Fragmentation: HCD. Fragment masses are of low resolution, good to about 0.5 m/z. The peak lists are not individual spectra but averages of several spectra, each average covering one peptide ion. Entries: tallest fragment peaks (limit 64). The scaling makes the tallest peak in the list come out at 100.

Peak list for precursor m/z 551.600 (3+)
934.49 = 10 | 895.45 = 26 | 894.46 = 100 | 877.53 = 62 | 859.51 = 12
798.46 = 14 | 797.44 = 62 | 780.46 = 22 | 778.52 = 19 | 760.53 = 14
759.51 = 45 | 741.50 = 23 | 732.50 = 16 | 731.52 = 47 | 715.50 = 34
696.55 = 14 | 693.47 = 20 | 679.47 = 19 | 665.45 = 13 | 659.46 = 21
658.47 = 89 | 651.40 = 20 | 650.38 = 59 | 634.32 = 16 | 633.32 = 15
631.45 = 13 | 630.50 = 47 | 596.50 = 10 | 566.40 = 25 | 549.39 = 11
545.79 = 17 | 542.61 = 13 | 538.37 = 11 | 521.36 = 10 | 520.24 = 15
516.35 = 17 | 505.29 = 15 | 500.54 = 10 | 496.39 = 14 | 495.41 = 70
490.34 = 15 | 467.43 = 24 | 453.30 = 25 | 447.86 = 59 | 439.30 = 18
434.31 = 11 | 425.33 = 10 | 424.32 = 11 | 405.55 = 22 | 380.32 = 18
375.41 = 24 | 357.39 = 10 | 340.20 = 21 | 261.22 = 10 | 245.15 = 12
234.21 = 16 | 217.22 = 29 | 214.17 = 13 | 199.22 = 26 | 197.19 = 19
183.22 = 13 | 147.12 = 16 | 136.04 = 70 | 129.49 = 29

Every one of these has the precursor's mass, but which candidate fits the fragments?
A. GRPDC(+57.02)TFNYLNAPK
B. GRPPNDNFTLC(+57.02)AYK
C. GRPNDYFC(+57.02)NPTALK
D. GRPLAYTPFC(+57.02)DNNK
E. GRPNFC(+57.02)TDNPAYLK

D, namely GRPLAYTPFC(+57.02)DNNK.

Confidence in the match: 99%
Interpreted peaks:
| m/z | ion |
|---|---|
| 894.46 | y7 |
| 658.47 | b6 |
| 136.04 | imm(Y) |
| 495.41 | b5 |
| 797.44 | y6 |
| 447.86 | y7^2+ |
| 650.38 | y5 |
| 630.50 | a6 |
| 759.51 | b7 |
| 895.45 | y7 iso1 |
| 467.43 | a5 |
| 375.41 | y3 |
| 741.50 | b7-H2O |
| 659.46 | b6 iso1 |
| 651.40 | y5 iso1 |
| 197.19 | b2-NH3 |
| 380.32 | b7^2+ |
| 545.79 | precursor-H2O^3+ |
| 147.12 | y1 |
| 633.32 | y5-NH3 |
| 490.34 | y4 |
| 496.39 | b5 iso1 |
| 760.53 | b7 iso1 |
| 214.17 | b2 |
| 424.32 | b4 |
| 261.22 | y2 |